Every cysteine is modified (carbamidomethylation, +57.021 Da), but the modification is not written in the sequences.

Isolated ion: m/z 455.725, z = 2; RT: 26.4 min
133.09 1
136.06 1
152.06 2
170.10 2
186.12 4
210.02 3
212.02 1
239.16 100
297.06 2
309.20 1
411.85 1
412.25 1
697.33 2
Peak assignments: y6 (697.33), a2 (186.12)
Match: NVNFASMK [60%]

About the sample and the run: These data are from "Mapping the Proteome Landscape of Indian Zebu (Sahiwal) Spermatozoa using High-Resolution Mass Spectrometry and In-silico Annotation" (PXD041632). The biological material was derived from Bos taurus. Global proteome profiling of spermatozoa from the Indian zebu cattle breed Sahiwal, aiming at a comprehensive catalogue of sperm proteins with sub-organellar and Gene Ontology annotation. Peptides were fractionated by high pH reversed-phase chromatography and analysed in duplicate; there are no comparison groups. The sample: strain: Sahiwal; material: spermatozoa. Digestion protease: trypsin. The measurements were made on maXis.